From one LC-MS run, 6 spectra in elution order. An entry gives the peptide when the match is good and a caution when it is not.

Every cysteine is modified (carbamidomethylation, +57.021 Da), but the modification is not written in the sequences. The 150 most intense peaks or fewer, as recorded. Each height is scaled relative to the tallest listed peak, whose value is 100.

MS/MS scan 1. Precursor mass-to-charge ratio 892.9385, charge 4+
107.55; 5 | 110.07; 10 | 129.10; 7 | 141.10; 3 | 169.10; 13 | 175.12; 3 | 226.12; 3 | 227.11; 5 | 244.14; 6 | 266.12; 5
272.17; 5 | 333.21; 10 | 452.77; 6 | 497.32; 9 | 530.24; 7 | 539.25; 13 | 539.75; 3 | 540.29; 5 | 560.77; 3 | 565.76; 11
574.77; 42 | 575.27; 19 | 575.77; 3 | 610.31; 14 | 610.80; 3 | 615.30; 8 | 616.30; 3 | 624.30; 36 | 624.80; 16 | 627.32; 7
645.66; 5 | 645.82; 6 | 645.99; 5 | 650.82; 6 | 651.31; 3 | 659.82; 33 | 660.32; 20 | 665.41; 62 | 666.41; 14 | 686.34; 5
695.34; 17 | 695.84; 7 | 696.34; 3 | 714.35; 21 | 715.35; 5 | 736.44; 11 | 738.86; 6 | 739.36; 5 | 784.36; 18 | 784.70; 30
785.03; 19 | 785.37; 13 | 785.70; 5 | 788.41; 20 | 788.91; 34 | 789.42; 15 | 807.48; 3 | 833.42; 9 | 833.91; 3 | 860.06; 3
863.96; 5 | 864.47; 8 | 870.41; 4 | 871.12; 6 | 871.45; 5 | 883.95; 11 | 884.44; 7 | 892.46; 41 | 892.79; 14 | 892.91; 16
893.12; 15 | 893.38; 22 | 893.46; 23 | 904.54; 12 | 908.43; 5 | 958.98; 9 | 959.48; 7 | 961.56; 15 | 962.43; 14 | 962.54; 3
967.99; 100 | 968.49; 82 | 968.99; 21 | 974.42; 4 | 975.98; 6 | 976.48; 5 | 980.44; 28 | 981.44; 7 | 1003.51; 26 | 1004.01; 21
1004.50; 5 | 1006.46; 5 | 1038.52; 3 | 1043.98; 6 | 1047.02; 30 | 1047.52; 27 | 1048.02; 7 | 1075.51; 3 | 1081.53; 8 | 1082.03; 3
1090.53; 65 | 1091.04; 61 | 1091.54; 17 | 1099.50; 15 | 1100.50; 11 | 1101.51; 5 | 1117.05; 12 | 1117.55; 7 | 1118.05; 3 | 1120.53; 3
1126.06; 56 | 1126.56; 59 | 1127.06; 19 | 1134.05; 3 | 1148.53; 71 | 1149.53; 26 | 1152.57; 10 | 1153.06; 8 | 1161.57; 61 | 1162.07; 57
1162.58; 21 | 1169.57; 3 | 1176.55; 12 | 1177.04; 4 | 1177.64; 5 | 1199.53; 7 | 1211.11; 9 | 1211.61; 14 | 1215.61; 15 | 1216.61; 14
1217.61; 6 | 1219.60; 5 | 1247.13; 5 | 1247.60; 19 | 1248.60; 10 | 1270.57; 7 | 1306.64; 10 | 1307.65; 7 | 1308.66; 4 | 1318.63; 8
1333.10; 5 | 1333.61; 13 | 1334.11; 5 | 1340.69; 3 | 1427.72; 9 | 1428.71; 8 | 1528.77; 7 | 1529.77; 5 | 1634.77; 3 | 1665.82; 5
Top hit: none found

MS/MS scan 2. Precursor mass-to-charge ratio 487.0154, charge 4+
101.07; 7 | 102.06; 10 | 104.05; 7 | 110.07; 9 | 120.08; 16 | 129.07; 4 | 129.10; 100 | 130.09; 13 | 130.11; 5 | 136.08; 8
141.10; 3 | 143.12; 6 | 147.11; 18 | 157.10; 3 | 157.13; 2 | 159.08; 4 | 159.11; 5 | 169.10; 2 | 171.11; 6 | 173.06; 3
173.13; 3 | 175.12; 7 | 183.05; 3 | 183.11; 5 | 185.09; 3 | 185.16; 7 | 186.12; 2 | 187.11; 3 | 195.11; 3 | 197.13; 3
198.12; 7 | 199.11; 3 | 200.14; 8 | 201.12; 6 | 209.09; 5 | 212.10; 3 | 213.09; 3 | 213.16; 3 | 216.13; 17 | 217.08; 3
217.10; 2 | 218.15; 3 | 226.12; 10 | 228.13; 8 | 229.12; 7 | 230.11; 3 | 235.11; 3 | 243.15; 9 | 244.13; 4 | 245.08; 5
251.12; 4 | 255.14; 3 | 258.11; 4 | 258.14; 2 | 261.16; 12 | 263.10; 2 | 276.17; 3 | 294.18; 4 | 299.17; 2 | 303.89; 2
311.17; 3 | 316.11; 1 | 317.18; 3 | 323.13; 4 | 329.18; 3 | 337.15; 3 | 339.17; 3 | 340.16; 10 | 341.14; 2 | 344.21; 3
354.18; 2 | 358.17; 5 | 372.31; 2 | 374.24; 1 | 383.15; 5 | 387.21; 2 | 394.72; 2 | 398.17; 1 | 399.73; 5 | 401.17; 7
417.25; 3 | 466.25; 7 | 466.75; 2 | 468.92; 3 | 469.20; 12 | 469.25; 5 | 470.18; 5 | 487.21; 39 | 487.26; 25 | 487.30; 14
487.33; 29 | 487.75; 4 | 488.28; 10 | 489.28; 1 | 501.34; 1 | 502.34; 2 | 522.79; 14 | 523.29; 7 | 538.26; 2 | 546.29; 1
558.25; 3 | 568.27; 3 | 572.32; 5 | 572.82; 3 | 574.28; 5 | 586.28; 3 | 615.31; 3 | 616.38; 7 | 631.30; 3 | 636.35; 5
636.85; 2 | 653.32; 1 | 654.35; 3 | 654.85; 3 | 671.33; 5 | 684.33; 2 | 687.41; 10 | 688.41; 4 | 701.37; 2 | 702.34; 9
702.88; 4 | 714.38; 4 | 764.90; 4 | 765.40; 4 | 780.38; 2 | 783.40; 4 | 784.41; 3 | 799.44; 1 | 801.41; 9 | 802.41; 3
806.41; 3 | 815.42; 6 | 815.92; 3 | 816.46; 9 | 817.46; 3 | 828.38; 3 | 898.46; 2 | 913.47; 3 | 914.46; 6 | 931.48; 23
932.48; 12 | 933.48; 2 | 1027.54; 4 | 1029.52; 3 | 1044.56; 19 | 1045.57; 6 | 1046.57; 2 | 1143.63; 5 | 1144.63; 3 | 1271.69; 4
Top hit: VSKTGAEGAVLDEAKNINK selected as M+1
Assignment confidence: 0.99
Peaks accounted for:
| m/z | ion |
|---|---|
| 147.11 | y1+ +K |
| 261.16 | y2+ +N |
| 374.24 | y3+ +I |
| 616.38 | y5+ +KN |
| 687.41 | y6+ +A |
| 344.21 | y6++ |
| 816.46 | y7+ +E |
| 931.48 | y8+ +D |
| 466.25 | y8++ |
| 1044.56 | y9+ +L |
| 522.79 | y9++ |
| 1143.63 | y10+ +V |
| 572.32 | y10++ |
| 1271.69 | y12+ +GA |
| 636.35 | y12++ |
| 764.90 | y15++ +GAE |
| 815.42 | y16++ +T |
| 187.11 | b2+ +VS |
| 801.41 | b9+ |
| 129.10 | y1-H2O+ |
| 130.09 | y1-NH3+ |
| 243.15 | y2-H2O+ |
| 244.13 | y2-NH3+ |
| 399.73 | y7-H2O++ |
| 913.47 | y8-H2O+ |
| 914.46 | y8-NH3+ |
| 1027.54 | y9-NH3+ |
| 806.41 | y16-H2O++ |
| 169.10 | b2-H2O+ |
| 228.13 | b5-H2O++ |
| 783.40 | b9-H2O+ |
| 159.11 | a2+ |
| 212.10 | internal-TGA-H2O |
| 230.11 | internal-TGA |
| 258.11 | internal-GAE |
| 299.17 | internal-SKT-H2O |
| 311.17 | internal-EAK-H2O |
| 316.11 | internal-DEA |
| 317.18 | internal-SKT |
| 329.18 | internal-EAK |
| 102.06 | Imm-E |
| 130.11 | y1-H2O+ 13C |
| 466.75 | y8++ 13C |
| 523.29 | y9++ 13C |
| 572.82 | y10++ 13C |
| 636.85 | y12++ 13C |
| 688.41 | y6+ 13C |
| 765.40 | y15++ 13C |
| 802.41 | b9+ 13C |
| 815.92 | y16++ 13C |
| 817.46 | y7+ 13C |
| 932.48 | y8+ 13C |
| 933.48 | y8+ 13C2 |
| 1045.57 | y9+ 13C |
| 1046.57 | y9+ 13C2 |
| 1144.63 | y10+ 13C |

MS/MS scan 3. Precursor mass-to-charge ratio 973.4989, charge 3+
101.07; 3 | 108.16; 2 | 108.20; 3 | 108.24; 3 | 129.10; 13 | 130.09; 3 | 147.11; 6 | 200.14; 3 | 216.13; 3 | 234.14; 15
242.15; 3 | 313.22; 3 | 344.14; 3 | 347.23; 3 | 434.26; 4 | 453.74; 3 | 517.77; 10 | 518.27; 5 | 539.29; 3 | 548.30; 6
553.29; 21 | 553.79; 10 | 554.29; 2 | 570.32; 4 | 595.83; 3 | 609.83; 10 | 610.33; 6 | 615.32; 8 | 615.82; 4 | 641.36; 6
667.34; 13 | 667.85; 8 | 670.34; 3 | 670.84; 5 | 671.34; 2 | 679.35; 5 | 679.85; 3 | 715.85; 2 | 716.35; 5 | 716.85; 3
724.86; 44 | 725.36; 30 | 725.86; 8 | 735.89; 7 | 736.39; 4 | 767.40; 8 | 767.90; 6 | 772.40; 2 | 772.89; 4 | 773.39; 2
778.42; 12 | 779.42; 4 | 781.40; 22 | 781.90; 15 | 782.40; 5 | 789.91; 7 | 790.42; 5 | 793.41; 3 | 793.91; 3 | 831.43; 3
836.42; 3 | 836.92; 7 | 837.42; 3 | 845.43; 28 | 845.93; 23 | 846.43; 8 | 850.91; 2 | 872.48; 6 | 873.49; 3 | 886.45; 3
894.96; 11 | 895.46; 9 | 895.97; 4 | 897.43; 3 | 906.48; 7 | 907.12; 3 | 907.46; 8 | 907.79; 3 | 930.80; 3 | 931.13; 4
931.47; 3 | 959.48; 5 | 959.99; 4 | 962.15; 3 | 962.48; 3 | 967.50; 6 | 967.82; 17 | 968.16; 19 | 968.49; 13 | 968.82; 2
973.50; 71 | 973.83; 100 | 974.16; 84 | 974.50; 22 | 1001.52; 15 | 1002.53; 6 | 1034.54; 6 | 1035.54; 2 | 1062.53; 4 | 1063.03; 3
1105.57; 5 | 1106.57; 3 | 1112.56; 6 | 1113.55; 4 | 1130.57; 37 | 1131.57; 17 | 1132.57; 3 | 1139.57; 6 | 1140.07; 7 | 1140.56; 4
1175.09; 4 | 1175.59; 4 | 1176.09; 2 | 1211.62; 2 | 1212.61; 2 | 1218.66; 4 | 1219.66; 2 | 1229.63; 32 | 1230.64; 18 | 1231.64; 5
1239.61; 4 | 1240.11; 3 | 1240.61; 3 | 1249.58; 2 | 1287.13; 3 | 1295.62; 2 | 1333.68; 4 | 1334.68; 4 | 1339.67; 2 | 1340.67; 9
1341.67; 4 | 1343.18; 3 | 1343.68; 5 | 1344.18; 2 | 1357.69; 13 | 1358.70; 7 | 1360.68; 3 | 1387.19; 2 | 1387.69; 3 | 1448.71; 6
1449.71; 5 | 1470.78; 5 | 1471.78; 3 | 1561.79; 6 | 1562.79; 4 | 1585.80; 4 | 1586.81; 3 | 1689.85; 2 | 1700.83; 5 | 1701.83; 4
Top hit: KALQEAHQQALDDLQVEED(-18.01)KVNSLSK
Assignment confidence: 0.85
Peaks accounted for:
| m/z | ion |
|---|---|
| 147.11 | y1+ +K |
| 234.14 | y2+ +S |
| 347.23 | y3+ +L |
| 434.26 | y4+ +S |
| 548.30 | y5+ +N |
| 872.48 | y8+ +D(-18.01)KV |
| 1001.52 | y9+ +E |
| 1130.57 | y10+ +E |
| 1229.63 | y11+ +V |
| 615.32 | y11++ |
| 1357.69 | y12+ +Q |
| 679.35 | y12++ |
| 1470.78 | y13+ +L |
| 735.89 | y13++ |
| 1585.80 | y14+ +D |
| 793.41 | y14++ |
| 1700.83 | y15+ +D |
| 850.91 | y15++ |
| 907.46 | y16++ +L |
| 1139.57 | y20++ |
| 1175.09 | y21++ +A |
| 1239.61 | y22++ +E |
| 907.12 | y24+++ +LQ |
| 930.80 | y25+++ +A |
| 200.14 | b2+ +KA |
| 313.22 | b3+ +L |
| 570.32 | b5+ +QE |
| 641.36 | b6+ +A |
| 778.42 | b7+ +H |
| 906.48 | b8+ +Q |
| 453.74 | b8++ |
| 1034.54 | b9+ +Q |
| 517.77 | b9++ |
| 1105.57 | b10+ +A |
| 553.29 | b10++ |
| 1218.66 | b11+ +L |
| 609.83 | b11++ |
| 1333.68 | b12+ +D |
| 667.34 | b12++ |
| 1448.71 | b13+ +D |
| 724.86 | b13++ |
| 1561.79 | b14+ +L |
| 781.40 | b14++ |
| 1689.85 | b15+ +Q |
| 845.43 | b15++ |
| 894.96 | b16++ +V |
| 959.48 | b17++ +E |
| 1343.18 | b24++ |
| 129.10 | y1-H2O+ |
| 130.09 | y1-NH3+ |
| 216.13 | y2-H2O+ |
| 1112.56 | y10-H2O+ |
| 1211.62 | y11-H2O+ |
| 1212.61 | y11-NH3+ |
| 1339.67 | y12-H2O+ |
| 1340.67 | y12-NH3+ |
| 670.34 | y12-H2O++ |
| 670.84 | y12-NH3++ |
| 1062.53 | y19-NH3++ |
| 715.85 | b13-H2O++ |
| 716.35 | b13-NH3++ |
| 772.40 | b14-H2O++ |
| 772.89 | b14-NH3++ |
| 836.42 | b15-H2O++ |
| 836.92 | b15-NH3++ |
| 886.45 | b16-NH3++ |
| 967.50 | p-H2O+++ |
| 967.82 | p-NH3+++ |
| 973.50 | p+++ |
| 242.15 | internal-LQ |
| 344.14 | internal-LDD |
| 101.07 | Imm-Q |
| 518.27 | b9++ 13C |
| 553.79 | b10++ 13C |
| 554.29 | b10++ 13C2 |
| 610.33 | b11++ 13C |
| 615.82 | y11++ 13C |
| 667.85 | b12++ 13C |
| 671.34 | y12-NH3++ 13C |
| 679.85 | y12++ 13C |
| 716.85 | b13-NH3++ 13C |
| 725.36 | b13++ 13C |
| 725.86 | b13++ 13C2 |
| 736.39 | y13++ 13C |
| 773.39 | b14-NH3++ 13C |
| 779.42 | b7+ 13C |
| 781.90 | b14++ 13C |
| 782.40 | b14++ 13C2 |
| 793.91 | y14++ 13C |
| 837.42 | b15-NH3++ 13C |
| 845.93 | b15++ 13C |
| 846.43 | b15++ 13C2 |
| 873.49 | y8+ 13C |
| 895.46 | b16++ 13C |
| 895.97 | b16++ 13C2 |
| 931.13 | y25+++ 13C |
| 931.47 | y25+++ 13C2 |
| 959.99 | b17++ 13C |
| 968.16 | p-NH3+++ 13C |
| 968.49 | p-NH3+++ 13C2 |
| 968.82 | p-NH3+++ 13C3 |
| 973.83 | p+++ 13C |
| 974.16 | p+++ 13C2 |
| 974.50 | p+++ 13C3 |
| 1002.53 | y9+ 13C |
| 1035.54 | b9+ 13C |
| 1063.03 | y19-NH3++ 13C |
| 1106.57 | b10+ 13C |
| 1113.55 | y10-H2O+ 13C |
| 1131.57 | y10+ 13C |
| 1132.57 | y10+ 13C2 |
| 1140.07 | y20++ 13C |
| 1140.56 | y20++ 13C2 |
| 1175.59 | y21++ 13C |
| 1176.09 | y21++ 13C2 |
| 1219.66 | b11+ 13C |
| 1230.64 | y11+ 13C |
| 1231.64 | y11+ 13C2 |
| 1240.11 | y22++ 13C |
| 1240.61 | y22++ 13C2 |
| 1334.68 | b12+ 13C |
| 1341.67 | y12-NH3+ 13C |
| 1343.68 | b24++ 13C |
| 1344.18 | b24++ 13C2 |
| 1358.70 | y12+ 13C |
| 1449.71 | b13+ 13C |
| 1471.78 | y13+ 13C |
| 1562.79 | b14+ 13C |
| 1586.81 | y14+ 13C |
| 1701.83 | y15+ 13C |

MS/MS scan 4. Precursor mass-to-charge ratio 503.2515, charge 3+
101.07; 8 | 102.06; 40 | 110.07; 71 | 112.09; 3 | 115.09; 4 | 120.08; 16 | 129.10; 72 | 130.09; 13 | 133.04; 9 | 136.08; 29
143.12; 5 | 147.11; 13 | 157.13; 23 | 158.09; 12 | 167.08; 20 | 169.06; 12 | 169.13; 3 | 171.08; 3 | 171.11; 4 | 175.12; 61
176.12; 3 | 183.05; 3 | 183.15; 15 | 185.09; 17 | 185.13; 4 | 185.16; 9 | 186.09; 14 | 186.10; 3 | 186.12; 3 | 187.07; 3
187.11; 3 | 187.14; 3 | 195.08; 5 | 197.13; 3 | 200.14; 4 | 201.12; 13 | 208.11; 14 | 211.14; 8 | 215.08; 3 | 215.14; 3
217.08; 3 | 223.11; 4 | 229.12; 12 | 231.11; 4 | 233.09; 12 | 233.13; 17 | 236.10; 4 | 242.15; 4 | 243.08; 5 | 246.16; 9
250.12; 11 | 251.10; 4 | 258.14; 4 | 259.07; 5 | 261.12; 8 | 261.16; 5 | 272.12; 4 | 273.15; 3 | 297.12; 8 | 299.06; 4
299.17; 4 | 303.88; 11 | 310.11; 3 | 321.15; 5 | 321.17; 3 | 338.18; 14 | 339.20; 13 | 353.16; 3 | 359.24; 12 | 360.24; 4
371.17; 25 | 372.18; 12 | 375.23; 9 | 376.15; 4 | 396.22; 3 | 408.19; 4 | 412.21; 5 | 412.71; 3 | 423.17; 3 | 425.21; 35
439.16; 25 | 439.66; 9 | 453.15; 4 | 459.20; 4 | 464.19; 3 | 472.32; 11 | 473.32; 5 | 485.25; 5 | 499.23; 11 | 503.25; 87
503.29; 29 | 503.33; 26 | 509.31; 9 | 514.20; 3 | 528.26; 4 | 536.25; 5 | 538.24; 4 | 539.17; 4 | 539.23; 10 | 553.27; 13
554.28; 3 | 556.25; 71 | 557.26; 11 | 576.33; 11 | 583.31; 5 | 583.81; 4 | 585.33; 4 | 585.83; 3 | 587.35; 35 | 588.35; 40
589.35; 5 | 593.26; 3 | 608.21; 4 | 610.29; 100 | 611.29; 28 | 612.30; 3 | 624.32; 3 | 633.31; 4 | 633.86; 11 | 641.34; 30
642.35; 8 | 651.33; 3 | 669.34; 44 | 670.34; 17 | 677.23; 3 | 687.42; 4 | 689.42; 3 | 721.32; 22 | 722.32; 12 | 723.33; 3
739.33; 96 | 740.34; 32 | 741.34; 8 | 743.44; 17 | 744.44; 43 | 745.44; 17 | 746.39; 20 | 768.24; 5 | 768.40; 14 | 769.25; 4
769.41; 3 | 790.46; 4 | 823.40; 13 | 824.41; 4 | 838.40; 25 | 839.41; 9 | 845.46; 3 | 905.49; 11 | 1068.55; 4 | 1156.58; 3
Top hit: CPIQGLVEGQSYR selected as M+1
Assignment confidence: 0.99
Peaks accounted for:
| m/z | ion |
|---|---|
| 175.12 | y1+ +R |
| 338.18 | y2+ +Y |
| 425.21 | y3+ +S |
| 553.27 | y4+ +Q |
| 610.29 | y5+ +G |
| 739.33 | y6+ +E |
| 838.40 | y7+ +V |
| 371.17 | b3+ +CPI |
| 499.23 | b4+ +Q |
| 556.25 | b5+ +G |
| 669.34 | b6+ +L |
| 768.40 | b7+ +V |
| 158.09 | y1-NH3+ |
| 321.15 | y2-NH3+ |
| 408.19 | y3-NH3+ |
| 536.25 | y4-NH3+ |
| 593.26 | y5-NH3+ |
| 721.32 | y6-H2O+ |
| 353.16 | b3-H2O+ |
| 538.24 | b5-H2O+ |
| 539.23 | b5-NH3+ |
| 651.33 | b6-H2O+ |
| 133.04 | a1+ |
| 528.26 | a5+ |
| 641.34 | a6+ |
| 299.17 | internal-IQG |
| 339.20 | internal-PIQ |
| 396.22 | internal-PIQG |
| 509.31 | internal-PIQGL |
| 101.07 | Imm-Q |
| 102.06 | Imm-E |
| 112.09 | Imm-R-NH3 |
| 136.08 | Imm-Y |
| 176.12 | y1+ 13C |
| 372.18 | b3+ 13C |
| 554.28 | y4+ 13C |
| 557.26 | b5+ 13C |
| 611.29 | y5+ 13C |
| 612.30 | y5+ 13C2 |
| 642.35 | a6+ 13C |
| 670.34 | b6+ 13C |
| 722.32 | y6-H2O+ 13C |
| 723.33 | y6-H2O+ 13C2 |
| 740.34 | y6+ 13C |
| 741.34 | y6+ 13C2 |
| 769.41 | b7+ 13C |
| 839.41 | y7+ 13C |

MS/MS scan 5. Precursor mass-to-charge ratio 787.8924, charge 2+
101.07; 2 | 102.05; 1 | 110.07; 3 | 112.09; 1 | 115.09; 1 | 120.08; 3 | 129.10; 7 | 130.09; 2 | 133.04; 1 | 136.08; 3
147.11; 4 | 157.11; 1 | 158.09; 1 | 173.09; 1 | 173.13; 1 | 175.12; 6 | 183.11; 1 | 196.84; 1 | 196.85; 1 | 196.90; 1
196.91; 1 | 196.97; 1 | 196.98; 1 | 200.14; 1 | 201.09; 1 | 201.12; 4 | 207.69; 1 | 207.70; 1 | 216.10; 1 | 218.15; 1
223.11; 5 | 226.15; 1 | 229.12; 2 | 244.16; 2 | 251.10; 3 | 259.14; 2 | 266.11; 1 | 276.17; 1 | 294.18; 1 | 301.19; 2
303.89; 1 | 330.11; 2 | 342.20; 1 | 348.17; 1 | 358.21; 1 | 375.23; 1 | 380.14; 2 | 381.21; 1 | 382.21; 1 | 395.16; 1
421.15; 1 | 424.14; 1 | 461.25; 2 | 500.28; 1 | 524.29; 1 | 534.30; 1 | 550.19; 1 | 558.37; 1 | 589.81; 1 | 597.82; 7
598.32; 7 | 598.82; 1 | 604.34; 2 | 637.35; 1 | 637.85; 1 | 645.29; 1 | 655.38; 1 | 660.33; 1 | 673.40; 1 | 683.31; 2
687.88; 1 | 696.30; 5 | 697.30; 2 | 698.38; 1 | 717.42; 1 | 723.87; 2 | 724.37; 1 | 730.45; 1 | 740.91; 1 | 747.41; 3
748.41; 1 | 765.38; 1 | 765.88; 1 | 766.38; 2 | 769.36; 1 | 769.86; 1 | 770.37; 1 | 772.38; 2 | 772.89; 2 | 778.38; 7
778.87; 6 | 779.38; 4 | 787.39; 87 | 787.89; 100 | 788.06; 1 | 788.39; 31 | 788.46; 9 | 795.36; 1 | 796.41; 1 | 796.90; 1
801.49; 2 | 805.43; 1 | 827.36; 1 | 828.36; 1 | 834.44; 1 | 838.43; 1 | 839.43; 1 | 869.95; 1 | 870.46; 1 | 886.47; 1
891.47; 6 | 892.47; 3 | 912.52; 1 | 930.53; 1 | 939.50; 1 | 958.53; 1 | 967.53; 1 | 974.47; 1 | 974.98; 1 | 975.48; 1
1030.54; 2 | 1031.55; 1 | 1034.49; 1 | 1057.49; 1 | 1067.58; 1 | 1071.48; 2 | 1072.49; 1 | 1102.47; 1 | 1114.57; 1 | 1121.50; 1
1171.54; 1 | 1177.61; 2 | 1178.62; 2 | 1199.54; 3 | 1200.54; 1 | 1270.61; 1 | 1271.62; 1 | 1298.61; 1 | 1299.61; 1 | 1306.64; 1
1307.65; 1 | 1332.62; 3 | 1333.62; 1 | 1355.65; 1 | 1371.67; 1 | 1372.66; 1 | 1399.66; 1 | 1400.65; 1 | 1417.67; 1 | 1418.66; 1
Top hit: SYEFRGSPFQVTR selected as M+1
Assignment confidence: 0.99
Peaks accounted for:
| m/z | ion |
|---|---|
| 175.12 | y1+ +R |
| 276.17 | y2+ +T |
| 375.23 | y3+ +V |
| 747.41 | y6+ +PFQ |
| 834.44 | y7+ +S |
| 891.47 | y8+ +G |
| 524.29 | y9++ +R |
| 597.82 | y10++ +F |
| 251.10 | b2+ +SY |
| 380.14 | b3+ +E |
| 683.31 | b5+ +FR |
| 827.36 | b7+ +GS |
| 1071.48 | b9+ +PF |
| 1199.54 | b10+ +Q |
| 1298.61 | b11+ +V |
| 1399.66 | b12+ +T |
| 157.11 | y1-H2O+ |
| 158.09 | y1-NH3+ |
| 259.14 | y2-NH3+ |
| 358.21 | y3-NH3+ |
| 1030.54 | y9-NH3+ |
| 1177.61 | y10-NH3+ |
| 1306.64 | y11-NH3+ |
| 223.11 | a2+ |
| 1171.54 | a10+ |
| 1270.61 | a11+ |
| 1371.67 | a12+ |
| 778.38 | p-H2O++ |
| 787.39 | p++ |
| 173.13 | internal-VT-CO |
| 183.11 | internal-VT-H2O |
| 201.12 | internal-VT |
| 101.07 | Imm-Q |
| 102.05 | Imm-E |
| 112.09 | Imm-R-NH3 |
| 120.08 | Imm-F |
| 136.08 | Imm-Y |
| 598.32 | y10++ 13C |
| 598.82 | y10++ 13C2 |
| 748.41 | y6+ 13C |
| 778.87 | p-H2O++ 13C |
| 779.38 | p-H2O++ 13C2 |
| 787.89 | p++ 13C |
| 788.39 | p++ 13C2 |
| 828.36 | b7+ 13C |
| 892.47 | y8+ 13C |
| 1072.49 | b9+ 13C |
| 1178.62 | y10-NH3+ 13C |
| 1200.54 | b10+ 13C |
| 1271.62 | a11+ 13C |
| 1299.61 | b11+ 13C |
| 1307.65 | y11-NH3+ 13C |
| 1372.66 | a12+ 13C |
| 1400.65 | b12+ 13C |

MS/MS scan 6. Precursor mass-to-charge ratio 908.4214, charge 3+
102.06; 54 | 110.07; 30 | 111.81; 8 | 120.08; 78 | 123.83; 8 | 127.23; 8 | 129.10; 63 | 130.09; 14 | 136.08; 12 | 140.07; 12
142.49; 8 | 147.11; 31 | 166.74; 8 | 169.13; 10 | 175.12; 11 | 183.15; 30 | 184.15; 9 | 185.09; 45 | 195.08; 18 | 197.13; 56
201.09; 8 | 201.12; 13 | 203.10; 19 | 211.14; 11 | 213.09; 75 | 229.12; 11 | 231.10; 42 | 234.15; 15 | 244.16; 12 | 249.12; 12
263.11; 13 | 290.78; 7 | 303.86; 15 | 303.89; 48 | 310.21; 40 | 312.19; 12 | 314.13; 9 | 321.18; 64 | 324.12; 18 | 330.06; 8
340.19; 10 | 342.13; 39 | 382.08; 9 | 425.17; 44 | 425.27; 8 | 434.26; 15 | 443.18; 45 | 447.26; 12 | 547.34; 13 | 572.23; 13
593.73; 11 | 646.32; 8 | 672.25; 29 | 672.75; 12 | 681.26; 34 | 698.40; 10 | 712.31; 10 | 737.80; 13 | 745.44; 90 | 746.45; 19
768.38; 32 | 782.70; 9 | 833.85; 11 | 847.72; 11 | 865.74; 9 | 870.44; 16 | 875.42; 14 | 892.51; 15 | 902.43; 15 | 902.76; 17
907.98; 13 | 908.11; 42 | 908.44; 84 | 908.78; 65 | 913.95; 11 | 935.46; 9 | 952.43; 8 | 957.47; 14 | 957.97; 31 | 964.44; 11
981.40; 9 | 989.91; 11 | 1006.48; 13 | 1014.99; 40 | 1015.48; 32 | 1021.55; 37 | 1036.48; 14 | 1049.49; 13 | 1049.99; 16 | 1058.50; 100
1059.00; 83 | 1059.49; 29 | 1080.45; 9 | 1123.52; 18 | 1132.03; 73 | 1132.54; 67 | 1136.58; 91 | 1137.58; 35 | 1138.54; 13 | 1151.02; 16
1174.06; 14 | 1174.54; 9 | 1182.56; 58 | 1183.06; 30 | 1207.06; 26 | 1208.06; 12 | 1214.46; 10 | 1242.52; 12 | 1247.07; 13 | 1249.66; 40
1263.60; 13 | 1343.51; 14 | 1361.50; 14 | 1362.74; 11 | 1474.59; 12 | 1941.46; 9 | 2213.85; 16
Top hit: ETETFSDSSPIEIIDEFPTLISSK + a calcium ion in place of two protons (+37.947 Da) (site open)
Assignment confidence: 0.90
Peaks accounted for:
| m/z | ion |
|---|---|
| 147.11 | y1+ +K |
| 234.15 | y2+ +S |
| 321.18 | y3+ +S |
| 434.26 | y4+ +I |
| 547.34 | y5+ +L |
| 745.44 | y7+ +PT |
| 892.51 | y8+ +F |
| 1021.55 | y9+ +E |
| 1136.58 | y10+ +D |
| 1249.66 | y11+ +I |
| 1362.74 | y12+ +I |
| 870.44 | y15++ +PIE(+37.95) |
| 913.95 | y16++ +S |
| 957.47 | y17++ +S |
| 1014.99 | y18++ +D |
| 1058.50 | y19++ +S |
| 1132.03 | y20++ +F |
| 1182.56 | y21++ +T |
| 1247.07 | y22++ +E |
| 231.10 | b2+ +ET |
| 1361.50 | b12+ |
| 1474.59 | b13+ +I |
| 129.10 | y1-H2O+ |
| 130.09 | y1-NH3+ |
| 1006.48 | y18-NH3++ |
| 1049.49 | y19-H2O++ |
| 1123.52 | y20-NH3++ |
| 1174.06 | y21-NH3++ |
| 213.09 | b2-H2O+ |
| 342.13 | b3-H2O+ |
| 443.18 | b4-H2O+ |
| 102.06 | a1+ |
| 203.10 | a2+ |
| 902.43 | p-H2O+++ |
| 183.15 | internal-PI-CO |
| 185.09 | internal-SP |
| 201.12 | internal-IS |
| 211.14 | internal-PI |
| 229.12 | internal-ID |
| 249.12 | internal-TF |
| 312.19 | internal-PTL |
| 425.27 | internal-PTLI |
| 120.08 | Imm-F |
| 184.15 | internal-PI-CO 13C |
| 746.45 | y7+ 13C |
| 902.76 | p-H2O+++ 13C |
| 1015.48 | y18++ 13C |
| 1049.99 | y19-H2O++ 13C |
| 1059.00 | y19++ 13C |
| 1059.49 | y19++ 13C2 |
| 1132.54 | y20++ 13C |
| 1137.58 | y10+ 13C |
| 1183.06 | y21++ 13C |

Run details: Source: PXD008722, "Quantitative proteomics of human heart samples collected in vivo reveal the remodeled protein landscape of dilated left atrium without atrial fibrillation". The biological material was derived from Homo sapiens. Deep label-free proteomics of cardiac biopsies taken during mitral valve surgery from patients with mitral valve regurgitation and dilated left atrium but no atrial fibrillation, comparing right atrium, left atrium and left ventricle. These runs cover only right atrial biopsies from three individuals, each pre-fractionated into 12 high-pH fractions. Recorded for this sample: material: right atrium biopsy; clinical group: mitral valve regurgitation; fraction: 3. Digest: trypsin. The spectra come from Q Exactive, and fragmentation was by HCD.